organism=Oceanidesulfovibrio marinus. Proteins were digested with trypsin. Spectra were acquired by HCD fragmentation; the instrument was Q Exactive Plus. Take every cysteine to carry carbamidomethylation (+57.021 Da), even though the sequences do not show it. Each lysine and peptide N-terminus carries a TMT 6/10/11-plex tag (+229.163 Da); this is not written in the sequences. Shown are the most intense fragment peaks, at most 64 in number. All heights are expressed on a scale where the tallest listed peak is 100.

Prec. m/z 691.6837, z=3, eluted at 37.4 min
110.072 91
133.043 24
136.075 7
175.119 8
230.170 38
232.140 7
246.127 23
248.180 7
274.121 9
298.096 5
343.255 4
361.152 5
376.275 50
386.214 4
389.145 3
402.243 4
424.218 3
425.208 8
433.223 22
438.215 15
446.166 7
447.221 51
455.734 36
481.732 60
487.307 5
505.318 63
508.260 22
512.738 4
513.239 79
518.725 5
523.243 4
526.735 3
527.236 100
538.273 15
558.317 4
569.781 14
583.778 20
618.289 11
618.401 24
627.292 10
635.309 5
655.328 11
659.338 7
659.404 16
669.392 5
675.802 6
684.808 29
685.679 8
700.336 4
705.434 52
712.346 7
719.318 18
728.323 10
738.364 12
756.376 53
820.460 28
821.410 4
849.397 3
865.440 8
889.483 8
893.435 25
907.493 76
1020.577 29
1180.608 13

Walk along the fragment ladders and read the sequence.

Precursor m/z 691.6837 at 3+ works out to 2072.029 Da neutral mass.

y ladder, read from the C-terminal end, beginning with water plus a proton (19.018):
y1 376.275: +357.257 = K(+229.16)
y2 505.318: +129.043 = E
y3 618.401: +113.083 = L/I
y4 705.434: +87.033 = S
y5 820.460: +115.026 = D
y6 907.493: +87.033 = S
y7 1020.577: +113.084 = L/I
y8 1180.608: +160.031 = C(+57.02)
From: last y ion; to: whole peptide (MH+); difference: 892.43 = an unassigned stretch

b-ion ladder, read starting at the N-terminus, from a single proton (1.007):
b2 508.260: +507.253 = a gap that could be D + Y, or F + M, or M + M(+15.99), after taking off the terminal +229.16
b3 655.328: +147.068 = F
b4 756.376: +101.048 = T
b5 893.435: +137.059 = H

From these steps alone: <507.253>FTHCLSDSLEK. L is written for L/I.

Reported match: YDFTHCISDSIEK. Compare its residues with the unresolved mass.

Gap 507.253 -> (tmt)-YD (507.253)
Total: 2072.029 Da calculated, 2072.029 Da from the precursor.

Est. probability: 99%
Annotation: 527.236 [b6++], 110.072 [Imm-H], 907.493 [y6+], 505.318 [y2+], 756.376 [b4+], 705.434 [y4+], 447.221 [b5++], 376.275 [y1+], 230.170 [whole tag], 684.808 [b9++], 1020.577 [y7+], 820.460 [y5+], 893.435 [b5+], 618.401 [y3+], 133.043 [Imm-C(cam)], 246.127 [CI-CO internal], 508.260 [b2+], 583.778 [b7++], 719.318 [b10-H2O++], 438.215 [b5-H2O++], 1180.608 [y8+], 738.364 [b4-H2O+], 655.328 [b3+], 618.289 [b8-H2O++], 627.292 [b8++], 728.323 [b10++], 274.121 [CI internal], 865.440 [a5+], 889.483 [y6-H2O+], 685.679 [prec-H2O+++], 136.075 [Imm-Y], 659.338 [y9++], 675.802 [b9-H2O++], 298.096 [HC internal], 361.152 [CIS internal], 487.307 [y2-H2O+]